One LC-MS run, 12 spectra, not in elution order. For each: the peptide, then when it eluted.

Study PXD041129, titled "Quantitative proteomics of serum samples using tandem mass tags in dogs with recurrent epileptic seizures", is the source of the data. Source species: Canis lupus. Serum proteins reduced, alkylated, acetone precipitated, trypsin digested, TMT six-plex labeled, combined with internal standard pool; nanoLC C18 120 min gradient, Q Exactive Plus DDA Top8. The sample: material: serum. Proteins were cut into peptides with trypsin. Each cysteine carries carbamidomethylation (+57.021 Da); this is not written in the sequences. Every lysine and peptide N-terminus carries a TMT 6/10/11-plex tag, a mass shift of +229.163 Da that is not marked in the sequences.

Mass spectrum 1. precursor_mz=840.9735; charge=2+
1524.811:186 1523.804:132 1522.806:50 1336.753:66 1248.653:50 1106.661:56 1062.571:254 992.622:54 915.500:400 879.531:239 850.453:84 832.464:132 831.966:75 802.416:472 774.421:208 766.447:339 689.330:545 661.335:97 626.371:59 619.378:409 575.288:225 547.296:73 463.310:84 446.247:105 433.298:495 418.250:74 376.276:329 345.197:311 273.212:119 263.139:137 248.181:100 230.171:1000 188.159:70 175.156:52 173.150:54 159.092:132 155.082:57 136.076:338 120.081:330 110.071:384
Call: DTENILFWGK 99%
Assigned peaks: imm F at 120.081; imm W at 159.092; tag ion at 230.171; b1 at 345.197; y1 at 376.276; a2 at 418.250; y2 at 433.298; b2 at 446.247; a3 at 547.296; b3 at 575.288; y3 at 619.378; a4 at 661.335; b4 at 689.330; y4 at 766.447; a5 at 774.421; b5 at 802.416; p-H2O(2+) at 831.966; p-NH3(2+) at 832.464; y5 at 879.531; b6 at 915.500; y6 at 992.622; b7 at 1062.571; y7 at 1106.661; b8 at 1248.653; y9 at 1336.753
Recorded at 89.2 min

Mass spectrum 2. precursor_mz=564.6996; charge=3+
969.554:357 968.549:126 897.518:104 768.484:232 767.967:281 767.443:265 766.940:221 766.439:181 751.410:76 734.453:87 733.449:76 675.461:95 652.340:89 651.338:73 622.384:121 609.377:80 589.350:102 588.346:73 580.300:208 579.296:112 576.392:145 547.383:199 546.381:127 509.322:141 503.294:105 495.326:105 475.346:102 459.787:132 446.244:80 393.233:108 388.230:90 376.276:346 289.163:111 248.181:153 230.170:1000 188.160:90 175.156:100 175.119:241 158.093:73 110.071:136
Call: EKTTVVTVK 99%
Assigned peaks: tag ion at 230.170; y1 at 376.276; b4(2+) at 459.787; y2 at 475.346; b5(2+) at 509.322; y3 at 576.392; b7(2+) at 609.377; y4 at 675.461
Recorded at 52.0 min

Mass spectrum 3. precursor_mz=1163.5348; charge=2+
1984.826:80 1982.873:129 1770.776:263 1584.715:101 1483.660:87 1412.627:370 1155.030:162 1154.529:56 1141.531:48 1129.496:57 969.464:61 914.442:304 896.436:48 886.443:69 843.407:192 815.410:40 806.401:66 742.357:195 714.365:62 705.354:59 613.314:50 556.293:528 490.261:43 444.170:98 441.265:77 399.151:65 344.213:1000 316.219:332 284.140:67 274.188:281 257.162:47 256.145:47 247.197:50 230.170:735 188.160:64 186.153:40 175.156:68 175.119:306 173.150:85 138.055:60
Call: NPDGETAPWCYTTNSEVR 99%
Assigned peaks: y1 at 175.119; tag ion at 230.170; int PW-CO at 256.145; y2-NH3 at 257.162; y2 at 274.188; int PW at 284.140; a1 at 316.219; b1 at 344.213; int PDGE at 399.151; b2 at 441.265; int PWC at 444.170; y4 at 490.261; b3 at 556.293; b4 at 613.314; y6 at 705.354; a5 at 714.365; b5 at 742.357; y7 at 806.401; a6 at 815.410; b6 at 843.407; a7 at 886.443; b7-H2O at 896.436; b7 at 914.442; y8 at 969.464; y9 at 1129.496; p-H2O(2+) at 1154.529; p-NH3(2+) at 1155.030; y11 at 1412.627; y12 at 1483.660; y13 at 1584.715; y15 at 1770.776; y17 at 1982.873
Recorded at 69.2 min

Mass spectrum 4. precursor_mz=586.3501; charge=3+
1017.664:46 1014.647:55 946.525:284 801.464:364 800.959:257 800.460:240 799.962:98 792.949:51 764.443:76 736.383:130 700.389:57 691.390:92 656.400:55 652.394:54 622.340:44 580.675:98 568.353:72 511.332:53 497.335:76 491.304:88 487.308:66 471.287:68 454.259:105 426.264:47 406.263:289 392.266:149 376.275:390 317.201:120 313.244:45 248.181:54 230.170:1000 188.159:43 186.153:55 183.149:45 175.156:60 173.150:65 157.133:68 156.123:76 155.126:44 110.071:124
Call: SHKPLNMDK 99%
Assigned peaks: imm H at 110.071; tag ion at 230.170; b1 at 317.201; y1 at 376.275; b3(2+) at 406.263; a2 at 426.264; b2 at 454.259; y2 at 491.304; b5(2+) at 511.332; b6(2+) at 568.353; p-NH3(3+) at 580.675; y3 at 622.340; y7(2+) at 652.394; b8(2+) at 691.390; y4 at 736.383; y6 at 946.525
Recorded at 45.7 min

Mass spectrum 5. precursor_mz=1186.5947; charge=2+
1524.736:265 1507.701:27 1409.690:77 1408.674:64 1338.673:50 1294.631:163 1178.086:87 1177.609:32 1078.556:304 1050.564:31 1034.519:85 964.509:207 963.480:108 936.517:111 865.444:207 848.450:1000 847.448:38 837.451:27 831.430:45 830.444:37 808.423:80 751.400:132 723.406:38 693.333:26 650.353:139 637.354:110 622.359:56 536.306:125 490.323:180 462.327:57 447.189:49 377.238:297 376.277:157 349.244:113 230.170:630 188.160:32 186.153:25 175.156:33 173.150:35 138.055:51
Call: FLCTGGVNPYADPNTCK 99%
Assigned peaks: tag ion at 230.170; a1 at 349.244; y1 at 376.277; b1 at 377.238; int PYAD at 447.189; a2 at 462.327; b2 at 490.323; y2 at 536.306; a3 at 622.359; y3 at 637.354; b3 at 650.353; a4 at 723.406; b4 at 751.400; b5 at 808.423; y5-H2O at 830.444; y5-NH3 at 831.430; a6 at 837.451; y5 at 848.450; b6 at 865.444; a7 at 936.517; y6 at 963.480; b7 at 964.509; y7 at 1034.519; a8 at 1050.564; b8 at 1078.556; p-NH3(2+) at 1178.086; y9 at 1294.631; b10 at 1338.673; y10 at 1408.674; b12-NH3 at 1507.701; b12 at 1524.736
Recorded at 77.0 min

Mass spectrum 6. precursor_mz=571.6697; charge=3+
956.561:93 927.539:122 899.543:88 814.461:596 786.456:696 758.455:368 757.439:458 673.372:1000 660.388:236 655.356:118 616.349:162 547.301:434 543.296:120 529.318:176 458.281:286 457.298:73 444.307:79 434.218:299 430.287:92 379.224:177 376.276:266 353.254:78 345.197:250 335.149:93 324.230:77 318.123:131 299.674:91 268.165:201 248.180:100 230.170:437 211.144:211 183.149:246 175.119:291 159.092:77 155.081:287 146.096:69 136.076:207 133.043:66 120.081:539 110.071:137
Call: DIASGLIGPLIVCR 99%
Assigned peaks: imm C(cam) at 133.043; int GP at 155.081; y1 at 175.119; int PL-CO at 183.149; int PL at 211.144; tag ion at 230.170; int IGP at 268.165; y2-NH3 at 318.123; int PLI at 324.230; y2 at 335.149; b1 at 345.197; y6(2+) at 379.224; a2 at 430.287; y3 at 434.218; b2 at 458.281; b3 at 529.318; y4 at 547.301; b4 at 616.349; b5-H2O at 655.356; y5 at 660.388; b5 at 673.372; y6 at 757.439; b6 at 786.456; y7 at 814.461; b7 at 899.543; y8 at 927.539; b8 at 956.561
Recorded at 93.1 min

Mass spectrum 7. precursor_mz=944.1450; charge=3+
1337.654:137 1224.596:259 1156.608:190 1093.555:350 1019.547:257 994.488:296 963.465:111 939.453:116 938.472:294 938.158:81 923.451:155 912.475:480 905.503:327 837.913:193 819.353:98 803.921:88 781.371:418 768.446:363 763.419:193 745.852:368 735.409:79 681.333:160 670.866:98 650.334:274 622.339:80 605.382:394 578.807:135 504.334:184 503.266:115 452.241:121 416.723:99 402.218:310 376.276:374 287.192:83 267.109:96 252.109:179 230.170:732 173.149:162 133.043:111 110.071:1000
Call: GDTFICAVMHEALHNHYTQK 99%
Assigned peaks: imm H at 110.071; imm C(cam) at 133.043; tag ion at 230.170; int HN at 252.109; int HE at 267.109; b1 at 287.192; y1 at 376.276; b2 at 402.218; b3 at 503.266; y2 at 504.334; y7(2+) at 578.807; y3 at 605.382; a4 at 622.339; b4 at 650.334; y9(2+) at 670.866; b10(2+) at 681.333; b11(2+) at 745.852; b5 at 763.419; y4 at 768.446; b12(2+) at 781.371; y11(2+) at 803.921; b13(2+) at 837.913; y5 at 905.503; b6 at 923.451; p-NH3(3+) at 938.472; b15(2+) at 963.465; b7 at 994.488; y6 at 1019.547; b8 at 1093.555; y7 at 1156.608; b9 at 1224.596
Recorded at 83.0 min

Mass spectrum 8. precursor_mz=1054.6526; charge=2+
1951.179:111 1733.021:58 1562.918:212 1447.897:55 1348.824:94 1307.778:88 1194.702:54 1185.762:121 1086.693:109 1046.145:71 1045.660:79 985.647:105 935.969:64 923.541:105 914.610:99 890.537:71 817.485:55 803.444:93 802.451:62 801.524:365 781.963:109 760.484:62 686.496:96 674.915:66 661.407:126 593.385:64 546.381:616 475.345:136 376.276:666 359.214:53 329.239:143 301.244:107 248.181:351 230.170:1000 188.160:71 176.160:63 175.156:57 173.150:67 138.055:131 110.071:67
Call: VKDLATVYVDAVK 99%
Assigned peaks: tag ion at 230.170; a1 at 301.244; b1 at 329.239; y1 at 376.276; y2 at 475.345; y3 at 546.381; b7(2+) at 593.385; y4 at 661.407; b8(2+) at 674.915; b2 at 686.496; y5 at 760.484; b10(2+) at 781.963; b3 at 801.524; b11(2+) at 817.485; y12(2+) at 890.537; b4 at 914.610; y6 at 923.541; b5 at 985.647; p-NH3(2+) at 1046.145; b6 at 1086.693; b7 at 1185.762; y9 at 1194.702; y10 at 1307.778; b8 at 1348.824; b9 at 1447.897; b10 at 1562.918; b12 at 1733.021
Recorded at 79.7 min

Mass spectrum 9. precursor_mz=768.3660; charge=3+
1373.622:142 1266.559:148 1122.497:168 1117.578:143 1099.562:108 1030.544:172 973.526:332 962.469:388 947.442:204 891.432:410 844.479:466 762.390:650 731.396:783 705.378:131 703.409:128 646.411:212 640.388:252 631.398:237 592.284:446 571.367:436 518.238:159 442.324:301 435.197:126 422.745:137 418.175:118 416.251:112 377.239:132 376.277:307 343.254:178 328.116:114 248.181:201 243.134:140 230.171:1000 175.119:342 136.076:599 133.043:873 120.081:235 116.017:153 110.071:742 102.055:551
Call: LVECLEGSCAEGLGM(ox)NYR 90%
Assigned peaks: imm E at 102.055; imm C(cam) at 133.043; imm Y at 136.076; y1 at 175.119; tag ion at 230.171; b1 at 343.254; y3-NH3 at 435.197; b2 at 442.324; b3 at 571.367; y5-CH4SO at 592.284; b4 at 731.396; y7-CH4SO at 762.390; b5 at 844.479; y8-CH4SO at 891.432; y9-CH4SO at 962.469; b6 at 973.526; b7 at 1030.544; b8-H2O at 1099.562; b8 at 1117.578; y10-CH4SO at 1122.497; y12-CH4SO at 1266.559
Recorded at 68.9 min

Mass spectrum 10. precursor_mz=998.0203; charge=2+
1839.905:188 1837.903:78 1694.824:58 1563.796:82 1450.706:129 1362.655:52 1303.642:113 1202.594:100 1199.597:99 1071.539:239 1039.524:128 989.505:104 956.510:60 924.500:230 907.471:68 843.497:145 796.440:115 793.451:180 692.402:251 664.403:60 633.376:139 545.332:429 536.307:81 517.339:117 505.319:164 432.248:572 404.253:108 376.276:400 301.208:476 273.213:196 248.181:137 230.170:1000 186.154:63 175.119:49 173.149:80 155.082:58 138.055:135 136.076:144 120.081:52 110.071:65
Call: AMLFTYDQYQEK 99%
Assigned peaks: imm F at 120.081; imm Y at 136.076; tag ion at 230.170; a1 at 273.213; b1 at 301.208; y1 at 376.276; a2 at 404.253; b2 at 432.248; y2 at 505.319; a3 at 517.339; b3 at 545.332; y3 at 633.376; a4 at 664.403; b4 at 692.402; b5 at 793.451; y4 at 796.440; y5-NH3 at 907.471; y5 at 924.500; b6 at 956.510; p-NH3(2+) at 989.505; y6 at 1039.524; b7 at 1071.539; b8 at 1199.597; y7 at 1202.594; y8 at 1303.642; b9 at 1362.655; y9 at 1450.706; y10 at 1563.796; y11 at 1694.824
Recorded at 81.0 min

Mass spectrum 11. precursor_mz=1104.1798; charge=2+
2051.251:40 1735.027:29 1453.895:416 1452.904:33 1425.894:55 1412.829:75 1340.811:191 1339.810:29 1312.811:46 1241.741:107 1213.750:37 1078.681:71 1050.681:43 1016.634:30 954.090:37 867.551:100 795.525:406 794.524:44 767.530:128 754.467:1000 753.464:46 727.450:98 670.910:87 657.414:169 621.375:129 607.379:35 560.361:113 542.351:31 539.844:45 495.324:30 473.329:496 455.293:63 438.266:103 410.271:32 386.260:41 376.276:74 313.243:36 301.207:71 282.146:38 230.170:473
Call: AHKPSVYVLPPSPK 99%
Assigned peaks: tag ion at 230.170; int PPS at 282.146; b1 at 301.207; y1 at 376.276; a2 at 410.271; b2 at 438.266; y2 at 473.329; int HK at 495.324; y3-H2O at 542.351; y3 at 560.361; b7(2+) at 621.375; y4 at 657.414; b8(2+) at 670.910; b9(2+) at 727.450; y5 at 754.467; a3 at 767.530; b3 at 795.525; y6 at 867.551; a6 at 1050.681; b6 at 1078.681; a7 at 1213.750; b7 at 1241.741; a8 at 1312.811; b8 at 1340.811; y11 at 1412.829; a9 at 1425.894; b9 at 1453.895; b12 at 1735.027
Recorded at 58.4 min

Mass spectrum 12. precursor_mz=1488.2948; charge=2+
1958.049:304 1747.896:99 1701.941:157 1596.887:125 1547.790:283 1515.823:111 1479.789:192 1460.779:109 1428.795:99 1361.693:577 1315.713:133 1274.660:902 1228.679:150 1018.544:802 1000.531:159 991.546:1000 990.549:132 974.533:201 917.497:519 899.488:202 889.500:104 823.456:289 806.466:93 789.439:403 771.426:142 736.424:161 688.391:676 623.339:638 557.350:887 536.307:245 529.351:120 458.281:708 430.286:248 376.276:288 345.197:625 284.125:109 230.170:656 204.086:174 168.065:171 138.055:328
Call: DIVMTQTPLSLSVSPGEPASISCK 99%
Assigned peaks: tag ion at 230.170; int PGE at 284.125; b1 at 345.197; y1 at 376.276; a2 at 430.286; b2 at 458.281; a3 at 529.351; y2 at 536.307; b3 at 557.350; y3 at 623.339; b4 at 688.391; y4 at 736.424; b5-H2O at 771.426; b5 at 789.439; y5 at 823.456; a6 at 889.500; b6-H2O at 899.488; b6 at 917.497; a7 at 990.549; y7 at 991.546; b7-H2O at 1000.531; b7 at 1018.544; b9 at 1228.679; y10 at 1274.660; b10 at 1315.713; y11 at 1361.693; b11 at 1428.795; p-NH3(2+) at 1479.789; b12 at 1515.823; y13 at 1547.790; b13-H2O at 1596.887; b14 at 1701.941; y15 at 1747.896; y17 at 1958.049
Recorded at 88.4 min